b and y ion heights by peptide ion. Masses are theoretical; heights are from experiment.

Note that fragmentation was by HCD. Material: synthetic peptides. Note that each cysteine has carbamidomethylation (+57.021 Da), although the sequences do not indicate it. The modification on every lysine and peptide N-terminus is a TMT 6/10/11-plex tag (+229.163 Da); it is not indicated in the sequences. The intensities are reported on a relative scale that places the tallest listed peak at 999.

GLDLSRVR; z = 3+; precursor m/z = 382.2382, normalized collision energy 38
	175.119|380 [y1]
	215.648|20 [y3++]
	259.164|70 [y4++]
	274.187|160 [y2]
	287.192|240 [b1]
	315.706|999 [y5++]
	373.219|60 [y6++]
	400.276|330 [b2]
	429.761|50 [y7++]
	436.264|60 [b6++]
	515.303|989 [b3]
	517.320|80 [y4]
	628.387|50 [b4]
	630.405|20 [y5]
	715.419|20 [b5]
	745.432|20 [y6]

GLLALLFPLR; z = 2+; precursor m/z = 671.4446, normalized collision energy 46
	175.119|559 [y1]
	287.192|320 [b1]
	288.203|40 [y2]
	385.256|190 [y3]
	400.276|370 [b2]
	513.360|500 [b3]
	532.324|90 [y4]
	584.397|999 [b4]
	645.408|50 [y5]
	697.481|659 [b5]
	758.492|40 [y6]
	810.565|170 [b6]
	829.529|70 [y7]
	942.614|40 [y8]
	957.633|20 [b7]
	1055.698|20 [y9]

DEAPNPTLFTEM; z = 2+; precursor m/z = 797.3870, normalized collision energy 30
	279.101|118 [y2]
	345.197|147 [b1]
	380.149|118 [y3]
	527.217|191 [y4]
	545.277|543 [b3]
	756.373|999 [b5]
	954.473|411 [b7]
	1067.557|529 [b8]
	1214.625|220 [b9]

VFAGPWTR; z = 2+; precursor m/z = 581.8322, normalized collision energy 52
	175.119|889 [y1]
	276.167|150 [y2]
	329.239|999 [b1]
	462.246|30 [y3]
	476.307|799 [b2]
	547.344|509 [b3]
	559.299|60 [y4]
	604.366|859 [b4]
	616.320|60 [y5]
	687.357|70 [y6]
	834.426|50 [y7]